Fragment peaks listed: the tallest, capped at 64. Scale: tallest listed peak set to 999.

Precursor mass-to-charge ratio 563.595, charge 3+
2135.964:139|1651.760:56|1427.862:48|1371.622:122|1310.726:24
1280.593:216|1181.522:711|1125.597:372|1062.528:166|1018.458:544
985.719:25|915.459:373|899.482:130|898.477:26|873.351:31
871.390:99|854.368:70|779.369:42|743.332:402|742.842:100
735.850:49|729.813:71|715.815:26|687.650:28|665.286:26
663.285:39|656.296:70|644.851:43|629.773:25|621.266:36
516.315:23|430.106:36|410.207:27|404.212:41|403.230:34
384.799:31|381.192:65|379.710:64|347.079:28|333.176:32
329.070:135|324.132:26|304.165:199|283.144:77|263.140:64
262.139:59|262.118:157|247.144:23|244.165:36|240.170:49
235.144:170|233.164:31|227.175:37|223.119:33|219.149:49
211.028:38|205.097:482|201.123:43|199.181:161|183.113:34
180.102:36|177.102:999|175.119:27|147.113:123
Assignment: GFGFVYFQSHDAADK (very strong)
Bonds covered: 12 of 14 | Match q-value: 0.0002 | Protein match: Heterogeneous nuclear ribonucleoprotein A0 (Hnrnpa0, Q9CX86) | Location: 140-154 | Species: Mus musculus
Identified fragments:
* 147.113 = y1
* 177.102 = a2
* 205.097 = b2
* 219.149 = internal FV-CO
* 235.144 = internal VY-CO
* 247.144 = internal FV
* 262.118 = b3
* 262.139 = y2
* 263.140 = internal VY
* 304.165 = internal GFV
* 324.132 = internal HDA
* 333.176 = y3
* 404.212 = y4
* 410.207 = internal FVY
* 656.296 = y6
* 742.842 = y13²⁺
* 743.332 = y7
* 854.368 = y8-NH3
* 871.390 = y8
* 1018.458 = y9
* 1181.522 = y10
* 1280.593 = y11

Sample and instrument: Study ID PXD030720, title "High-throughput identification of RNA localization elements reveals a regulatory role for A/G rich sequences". Organism: Mus musculus. Experimental condition: material: RNA pull-down eluate from differentiated neuronal cell lysate; extract: desthiobiotinylated RNA affinity purification. The protease used was trypsin. Measured on Q Exactive HF. Where isotope peaks gave a fragment's charge, it was converted to its singly charged m/z.